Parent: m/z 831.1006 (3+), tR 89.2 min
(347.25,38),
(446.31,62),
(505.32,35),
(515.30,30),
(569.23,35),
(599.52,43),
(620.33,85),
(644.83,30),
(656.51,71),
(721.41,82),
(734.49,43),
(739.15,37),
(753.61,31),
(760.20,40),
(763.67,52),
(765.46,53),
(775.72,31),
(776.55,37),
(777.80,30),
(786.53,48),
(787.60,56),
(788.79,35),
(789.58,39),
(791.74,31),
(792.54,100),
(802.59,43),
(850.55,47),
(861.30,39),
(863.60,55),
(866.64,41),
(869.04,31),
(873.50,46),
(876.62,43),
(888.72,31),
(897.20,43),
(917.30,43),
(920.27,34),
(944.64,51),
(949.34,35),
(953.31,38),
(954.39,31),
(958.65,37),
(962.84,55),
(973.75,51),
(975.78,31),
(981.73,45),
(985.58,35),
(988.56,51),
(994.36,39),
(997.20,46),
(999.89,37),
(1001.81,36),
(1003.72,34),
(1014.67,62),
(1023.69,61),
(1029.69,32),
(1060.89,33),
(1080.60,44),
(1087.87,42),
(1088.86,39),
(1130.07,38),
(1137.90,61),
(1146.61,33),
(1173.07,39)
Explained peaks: 505.32 -> y4, 620.33 -> y5, 721.41 -> y6, 792.54 -> y7, 863.60 -> y8, 1023.69 -> y20++, 1146.61 -> y22++, 347.25 -> b3, 446.31 -> b4, 753.61 -> b7, 765.46 -> b15++, 850.55 -> b17++, 994.36 -> b20++, 1137.90 -> b22++, 656.51 -> b6 or b13++
First choice: AQFVPLPGSVSVEFAVAATDC[+71.0371]IAK
Confidence: 70%
Measured neutral mass: 2490.280 Da

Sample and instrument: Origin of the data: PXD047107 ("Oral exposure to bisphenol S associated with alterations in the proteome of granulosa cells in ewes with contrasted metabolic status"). Sample organism: Ovis aries. Sample details: strain: Ile-de-France; material: granulosa cells from preovulatory follicles; fraction: gel band 2. The peptides result from digestion with trypsin. Acquisition was done on LTQ Orbitrap Velos. Fragments were measured at unit resolution, so match them within 0.5 m/z.